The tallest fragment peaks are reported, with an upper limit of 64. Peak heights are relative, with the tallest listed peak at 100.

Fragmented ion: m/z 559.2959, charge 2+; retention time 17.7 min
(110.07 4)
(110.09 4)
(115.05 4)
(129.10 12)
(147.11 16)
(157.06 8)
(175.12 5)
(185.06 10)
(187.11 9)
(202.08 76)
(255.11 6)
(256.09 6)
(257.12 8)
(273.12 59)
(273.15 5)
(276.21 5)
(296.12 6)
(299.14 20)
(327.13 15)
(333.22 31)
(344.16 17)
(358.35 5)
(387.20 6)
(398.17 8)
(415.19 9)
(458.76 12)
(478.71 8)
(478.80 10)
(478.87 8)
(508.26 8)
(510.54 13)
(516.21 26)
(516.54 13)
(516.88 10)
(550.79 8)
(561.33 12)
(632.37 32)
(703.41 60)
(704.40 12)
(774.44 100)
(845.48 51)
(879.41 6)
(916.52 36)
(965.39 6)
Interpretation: SNAAAAALDK[Carboxymethyl]K
Match confidence: 0.75
Observed mass: 1116.577 Da
Matched peaks:
y1-H2O	129.10
y1	147.11
b2-NH3	185.06
b2	202.08
b3-H2O	255.11
b3-NH3	256.09
internal NAA	257.12
b3	273.12
b4-NH3	327.13
y2	333.22
b4	344.16
a5	387.20
b5-NH3	398.17
b5	415.19
y9^2	458.76
prec-NH3^2	550.79
y4	561.33
y5	632.37
y6	703.41
y7	774.44
y8	845.48
y9	916.52

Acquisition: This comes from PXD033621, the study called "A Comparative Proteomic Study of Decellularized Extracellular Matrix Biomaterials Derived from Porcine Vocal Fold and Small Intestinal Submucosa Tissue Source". The sample comes from Sus scrofa. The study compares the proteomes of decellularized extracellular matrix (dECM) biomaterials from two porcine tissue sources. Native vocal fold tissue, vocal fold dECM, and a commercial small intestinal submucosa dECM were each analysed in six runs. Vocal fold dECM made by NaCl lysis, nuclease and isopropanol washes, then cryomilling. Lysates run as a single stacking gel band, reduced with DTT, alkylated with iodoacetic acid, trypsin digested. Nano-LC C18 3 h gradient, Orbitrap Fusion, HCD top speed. The sample: material: vocal fold; treatment: native (not decellularized). The digesting enzyme was trypsin. The measurements were made on Orbitrap Fusion.